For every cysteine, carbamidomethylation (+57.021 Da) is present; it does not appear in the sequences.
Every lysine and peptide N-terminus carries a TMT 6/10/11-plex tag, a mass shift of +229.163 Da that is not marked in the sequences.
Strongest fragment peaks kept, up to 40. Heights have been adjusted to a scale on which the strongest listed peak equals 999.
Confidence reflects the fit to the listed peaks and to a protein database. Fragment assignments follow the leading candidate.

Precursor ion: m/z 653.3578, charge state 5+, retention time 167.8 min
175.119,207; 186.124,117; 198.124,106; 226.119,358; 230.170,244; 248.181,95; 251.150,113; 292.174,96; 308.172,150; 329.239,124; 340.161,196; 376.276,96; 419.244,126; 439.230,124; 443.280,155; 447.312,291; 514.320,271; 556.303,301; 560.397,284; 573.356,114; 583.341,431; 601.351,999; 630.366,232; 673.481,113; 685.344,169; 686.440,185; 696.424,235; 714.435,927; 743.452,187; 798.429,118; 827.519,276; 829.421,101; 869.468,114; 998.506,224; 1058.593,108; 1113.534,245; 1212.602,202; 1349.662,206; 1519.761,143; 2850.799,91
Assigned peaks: 175.119: y(1) | 419.244: y(3) | 556.303: y(4) | 685.344: y(5) | 798.429: y(6) | 869.468: y(7) | 998.506: y(8) | 1113.534: y(9) | 1212.602: y(10) | 1349.662: y(11) | 1519.761: y(13) | 329.239: b(1) | 443.280: b(2) | 514.320: b(3) | 601.351: b(4) | 714.435: b(5) | 827.519: b(6) | 583.341: b(4)-H2O | 696.424: b(5)-H2O | 573.356: a(4) | 686.440: a(5) | 198.124: internal PQ-CO | 226.119: internal PQ | 251.150: internal LH | 308.172: internal LHG | 340.161: internal PQN | 439.230: internal PQNV | 230.170: tag ion
Candidates: {"VNASLLPQNVLDLHGLHVDEALEHLMR": "99%"}
Modifications: only the fixed ones; Molecular formula: C141[13C]4H237N40[15N]O42S; Calculated mass: 3261.7495 Da; Precursor mass error: +1.0 ppm; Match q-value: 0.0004; Protein: NEDD4-binding protein 2 (N4BP2, Q86UW6); Location: 1681-1707; Organism: Homo sapiens; Precursor neutral mass: 3261.753 Da

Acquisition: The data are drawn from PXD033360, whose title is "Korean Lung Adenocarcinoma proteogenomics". Sampled organism(s): Homo sapiens. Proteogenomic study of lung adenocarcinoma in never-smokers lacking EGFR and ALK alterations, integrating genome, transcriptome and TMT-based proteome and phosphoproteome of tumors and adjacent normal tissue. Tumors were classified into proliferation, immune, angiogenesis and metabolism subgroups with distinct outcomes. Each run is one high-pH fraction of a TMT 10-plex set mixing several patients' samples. Recorded for this sample: material: lung tissue; clinical group: never-smoker lung adenocarcinoma without EGFR or ALK alteration; extract: tryptic peptides, high-pH reversed-phase fraction, global proteome; fraction: 6. For digestion, trypsin was used. Acquisition details: instrument Q Exactive, fragmentation HCD.